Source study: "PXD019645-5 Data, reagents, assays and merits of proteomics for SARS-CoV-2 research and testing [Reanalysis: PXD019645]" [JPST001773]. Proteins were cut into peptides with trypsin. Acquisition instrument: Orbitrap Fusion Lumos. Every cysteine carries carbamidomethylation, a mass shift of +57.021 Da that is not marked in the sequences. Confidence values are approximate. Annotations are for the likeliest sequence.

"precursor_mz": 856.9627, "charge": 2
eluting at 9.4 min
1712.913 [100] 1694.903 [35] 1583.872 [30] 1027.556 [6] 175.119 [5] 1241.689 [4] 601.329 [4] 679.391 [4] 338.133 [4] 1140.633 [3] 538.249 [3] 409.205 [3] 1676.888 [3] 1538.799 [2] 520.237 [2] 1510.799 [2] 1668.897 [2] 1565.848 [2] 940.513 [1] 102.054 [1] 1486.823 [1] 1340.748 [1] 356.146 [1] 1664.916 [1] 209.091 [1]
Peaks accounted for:
- precursor, 1712.913
- y14, 1583.872
- y9-NH3, 1027.556
- y1, 175.119
- y11-NH3, 1241.689
- y5, 601.329
- y12^2+, 679.391
- b3-H2O, 338.133
- y10-NH3, 1140.633
- b5-H2O, 538.249
- b14, 1538.799
- a14, 1510.799
- y14-H2O, 1565.848
- y8-NH3, 940.513
- a1, 102.054
- y13, 1486.823
- y12-NH3, 1340.748
- b3, 356.146
- b2-H2O, 209.091
Best candidate: EPEVTISSIRPISER [90%]
Monoisotopic mass: 1711.9105 Da
Mass error: +0.2 ppm
Explained intensity: 79%
Observed mass: 1711.911 Da
Order taken from the database: V4-R10, P11-E14